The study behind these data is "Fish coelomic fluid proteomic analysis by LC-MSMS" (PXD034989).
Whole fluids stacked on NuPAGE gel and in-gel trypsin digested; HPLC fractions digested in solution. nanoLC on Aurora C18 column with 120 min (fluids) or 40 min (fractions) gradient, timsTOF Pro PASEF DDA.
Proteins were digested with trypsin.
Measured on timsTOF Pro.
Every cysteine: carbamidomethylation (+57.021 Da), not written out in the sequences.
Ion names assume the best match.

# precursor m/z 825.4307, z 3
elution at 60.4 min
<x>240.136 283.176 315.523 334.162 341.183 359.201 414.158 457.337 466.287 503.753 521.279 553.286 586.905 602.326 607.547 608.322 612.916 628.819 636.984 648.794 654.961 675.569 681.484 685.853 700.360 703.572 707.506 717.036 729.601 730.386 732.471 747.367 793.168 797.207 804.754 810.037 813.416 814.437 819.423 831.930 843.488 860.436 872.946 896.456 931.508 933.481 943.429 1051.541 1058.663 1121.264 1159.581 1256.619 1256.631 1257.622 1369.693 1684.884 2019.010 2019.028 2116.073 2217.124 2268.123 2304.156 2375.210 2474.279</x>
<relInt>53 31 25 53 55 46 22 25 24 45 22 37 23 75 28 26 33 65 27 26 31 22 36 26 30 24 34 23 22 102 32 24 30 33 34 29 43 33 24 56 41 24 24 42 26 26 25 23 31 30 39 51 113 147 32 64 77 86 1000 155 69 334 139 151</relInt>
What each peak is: 602.326 (y(5)); 730.386 (y(6)); 1159.581 (y(11)); 1256.619 (y(12)); 628.819 (y(12)++); 1369.693 (y(13)); 831.930 (y(16)++); 896.456 (y(17)++); 2019.028 (y(20)); 2116.073 (y(21)); 2217.124 (y(22)); 2304.156 (y(23)); 2375.210 (y(24)); 503.753 (b(11)++); 553.286 (b(12)++); 872.946 (b(19)++); 240.136 (b(3)-H2O); 341.183 (b(4)-H2O); 819.423 (prec-H2O+++); 2474.279 (prec)
Shortlist:
#1 VASTPGVAEGHVLPDGGSLQLGQER	99%
Calculated mass: 2473.2561 Da | Intensity explained: 61% | Bonds covered: 13 of 24 | Protein: Pentraxin 3 (ptx3a, A0A8D0D8I8) | Residues: 362-386